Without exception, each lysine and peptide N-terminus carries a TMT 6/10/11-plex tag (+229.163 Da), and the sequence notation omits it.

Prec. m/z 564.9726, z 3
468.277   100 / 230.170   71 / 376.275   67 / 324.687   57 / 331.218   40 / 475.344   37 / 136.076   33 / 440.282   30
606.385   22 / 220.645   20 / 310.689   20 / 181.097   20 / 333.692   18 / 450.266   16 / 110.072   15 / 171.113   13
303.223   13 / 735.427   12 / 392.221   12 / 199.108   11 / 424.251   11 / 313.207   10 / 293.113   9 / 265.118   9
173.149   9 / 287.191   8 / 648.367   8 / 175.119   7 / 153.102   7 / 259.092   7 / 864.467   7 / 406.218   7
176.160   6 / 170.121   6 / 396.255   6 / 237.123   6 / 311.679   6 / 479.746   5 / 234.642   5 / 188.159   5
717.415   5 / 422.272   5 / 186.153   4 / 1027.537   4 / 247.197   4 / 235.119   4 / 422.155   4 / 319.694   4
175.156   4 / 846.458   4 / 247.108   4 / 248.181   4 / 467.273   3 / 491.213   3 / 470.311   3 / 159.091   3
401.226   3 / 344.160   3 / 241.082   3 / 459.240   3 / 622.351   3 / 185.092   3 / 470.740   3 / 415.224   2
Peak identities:
| m/z | ion |
|---|---|
| 468.28 | b2 |
| 230.17 | whole tag |
| 376.28 | y1 |
| 324.69 | b4-H2O^2 |
| 331.22 | b1 |
| 475.34 | y2 |
| 136.08 | imm Y |
| 440.28 | a2 |
| 606.39 | y3 |
| 181.10 | int(PT-H2O) |
| 333.69 | b4^2 |
| 450.27 | b2-H2O |
| 110.07 | imm H |
| 171.11 | int(PT-CO) |
| 303.22 | a1 |
| 735.43 | y4 |
| 199.11 | int(PT) |
| 293.11 | int(YE) |
| 265.12 | int(TY) |
| 648.37 | b4-H2O |
| 259.09 | int(EE) |
| 864.47 | y5 |
| 406.22 | b5-H2O^2 |
| 237.12 | int(TY-CO) |
| 479.75 | b6^2 |
| 234.64 | b2^2 |
| 717.42 | y4-H2O |
| 1027.54 | y6 |
| 235.12 | int(HP) |
| 422.16 | int(YEE) |
| 846.46 | y5-H2O |
| 247.11 | int(TY-H2O) |
| 491.21 | int(PTYE) |
| 241.08 | int(EE-H2O) |
| 470.74 | b6-H2O^2 |
| 415.22 | b5^2 |
First choice: THPTYEEMVK, near certain
Molecular formula: C70[13C]8H123N15[15N]2O22S
Intensity explained: 79%
Bonds covered: 8 of 9
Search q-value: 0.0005
Precursor neutral mass: 1691.896 Da
Order not fixed by the main ion series: P3-T4

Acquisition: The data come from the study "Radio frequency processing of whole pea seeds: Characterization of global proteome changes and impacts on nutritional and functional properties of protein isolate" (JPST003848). In terms of species, the sample is from Lathyrus oleraceus subsp. oleraceus. Conditions of this sample: material: seed protein isolate. Enzymatic digestion was performed using trypsin. Fragment spectra were generated by HCD and measured on Q Exactive.